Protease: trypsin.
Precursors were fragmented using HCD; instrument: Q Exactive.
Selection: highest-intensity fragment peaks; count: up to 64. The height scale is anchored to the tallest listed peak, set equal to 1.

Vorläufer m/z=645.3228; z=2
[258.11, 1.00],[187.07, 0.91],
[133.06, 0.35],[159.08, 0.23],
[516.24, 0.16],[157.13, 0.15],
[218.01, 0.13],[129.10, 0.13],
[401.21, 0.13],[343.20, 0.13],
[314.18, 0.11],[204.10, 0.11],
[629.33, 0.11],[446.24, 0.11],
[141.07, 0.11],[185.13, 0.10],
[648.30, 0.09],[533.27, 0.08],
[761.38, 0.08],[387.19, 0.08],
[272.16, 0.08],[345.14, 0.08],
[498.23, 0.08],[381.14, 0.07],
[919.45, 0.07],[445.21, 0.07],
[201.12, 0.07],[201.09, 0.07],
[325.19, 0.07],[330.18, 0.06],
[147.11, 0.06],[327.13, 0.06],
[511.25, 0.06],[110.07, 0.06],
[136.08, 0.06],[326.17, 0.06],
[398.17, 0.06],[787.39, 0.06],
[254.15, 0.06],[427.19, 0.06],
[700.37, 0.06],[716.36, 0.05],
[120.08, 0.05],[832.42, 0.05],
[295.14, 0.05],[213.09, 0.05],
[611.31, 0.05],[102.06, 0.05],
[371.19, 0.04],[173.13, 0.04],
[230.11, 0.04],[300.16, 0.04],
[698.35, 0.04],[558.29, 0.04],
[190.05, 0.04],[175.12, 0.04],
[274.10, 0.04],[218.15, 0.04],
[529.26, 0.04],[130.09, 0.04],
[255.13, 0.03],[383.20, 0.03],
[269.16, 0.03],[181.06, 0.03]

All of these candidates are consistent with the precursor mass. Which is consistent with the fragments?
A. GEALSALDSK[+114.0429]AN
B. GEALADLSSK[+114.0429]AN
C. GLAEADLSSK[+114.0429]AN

Best fit: A
Compare the matched b and y ions: 12 for A, 8 for B and 6 for C.

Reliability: very strong
Fragment assignments:
- 258.11: b(3)
- 187.07: b(2)
- 133.06: y(1)
- 159.08: a(2)
- 516.24: y(4)-NH3
- 157.13: int(AL-CO)
- 401.21: int(SK[+114.0429]A)
- 343.20: a(4)
- 314.18: int(K[+114.0429]A)
- 204.10: y(2)
- 446.24: y(3)
- 185.13: int(AL)
- 648.30: y(5)
- 533.27: y(4)
- 761.38: y(6)
- 387.19: int(SALD)
- 272.16: int(ALS)
- 919.45: y(8)
- 445.21: int(DSK[+114.0429])
- 201.12: int(LS)
- 201.09: int(EA)
- 330.18: int(SK[+114.0429])
- 511.25: b(6)-H2O
- 254.15: int(ALS-H2O)
- 427.19: int(DSK[+114.0429]-H2O)
- 832.42: y(7)
- 102.06: imm. E
- 371.19: b(4)
- 173.13: int(LS-CO)
- 230.11: a(3)
- 300.16: int(ALD)
- 558.29: int(LDSK[+114.0429])
- 529.26: b(6)
- 383.20: int(SK[+114.0429]A-H2O)